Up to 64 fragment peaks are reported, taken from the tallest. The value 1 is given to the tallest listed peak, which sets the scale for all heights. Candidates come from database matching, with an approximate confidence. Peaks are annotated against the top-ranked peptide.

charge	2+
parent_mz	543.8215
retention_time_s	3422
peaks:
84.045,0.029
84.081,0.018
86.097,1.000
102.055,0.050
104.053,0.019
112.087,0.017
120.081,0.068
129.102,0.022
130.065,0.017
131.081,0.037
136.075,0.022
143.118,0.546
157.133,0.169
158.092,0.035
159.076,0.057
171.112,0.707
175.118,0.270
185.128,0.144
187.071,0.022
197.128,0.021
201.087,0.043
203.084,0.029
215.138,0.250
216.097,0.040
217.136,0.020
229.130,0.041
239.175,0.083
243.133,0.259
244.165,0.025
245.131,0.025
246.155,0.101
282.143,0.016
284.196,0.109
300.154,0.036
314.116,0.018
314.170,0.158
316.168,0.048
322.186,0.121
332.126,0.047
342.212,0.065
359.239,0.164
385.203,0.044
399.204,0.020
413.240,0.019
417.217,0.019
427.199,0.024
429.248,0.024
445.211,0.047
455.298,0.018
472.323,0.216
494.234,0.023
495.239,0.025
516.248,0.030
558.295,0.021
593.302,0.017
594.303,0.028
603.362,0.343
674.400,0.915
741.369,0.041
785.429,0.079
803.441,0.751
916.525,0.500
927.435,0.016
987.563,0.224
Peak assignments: 175.118 -> y1 +R; 246.155 -> y2 +A; 359.239 -> y3 +L; 472.323 -> y4 +I; 603.362 -> y5 +M; 674.400 -> y6 +A; 803.441 -> y7 +E; 916.525 -> y8 +L; 987.563 -> y9 +A; 171.112 -> b2 +VA; 284.196 -> b3 +L; 413.240 -> b4 +E; 158.092 -> y1-NH3; 229.130 -> y2-NH3; 342.212 -> y3-NH3; 455.298 -> y4-NH3; 785.429 -> y7-H2O; 143.118 -> a2; 157.133 -> int. AL-CO; 185.128 -> int. AL; 201.087 -> int. EA; 203.084 -> int. AM; 215.138 -> int. LE-CO; 217.136 -> int. MI-CO; 243.133 -> int. LE; 245.131 -> int. MI; 314.116 -> int. EAM-H2O; 314.170 -> int. ALE; 316.168 -> int. AMI; 332.126 -> int. EAM; 429.248 -> int. AMIL; 445.211 -> int. LEAM; 84.045 -> imm(E-H2O); 86.097 -> imm(L/I); 102.055 -> imm(E); 104.053 -> imm(M); 112.087 -> imm(R-NH3)
Best match: VALEAMILAR (0.99)
PTMs: none | Explained intensity: 89% | Cleavages seen: 9 of 9 | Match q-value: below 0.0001 | Protein: Ribulose bisphosphate carboxylase large chain (rbcL, Q9TK52) | Taxon: Phaeodactylum tricornutum | Observed mass: 1085.628 Da | Residues whose order the peaks leave open: none

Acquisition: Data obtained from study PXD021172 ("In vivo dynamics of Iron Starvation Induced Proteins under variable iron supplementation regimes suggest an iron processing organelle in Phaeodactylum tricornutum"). Biological source: Phaeodactylum tricornutum. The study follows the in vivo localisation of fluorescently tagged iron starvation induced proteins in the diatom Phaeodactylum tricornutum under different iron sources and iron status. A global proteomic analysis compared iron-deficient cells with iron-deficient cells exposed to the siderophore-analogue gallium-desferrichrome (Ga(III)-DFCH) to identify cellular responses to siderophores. The sample: material: cells. The digesting enzyme was trypsin. The instrument used was Q Exactive Plus.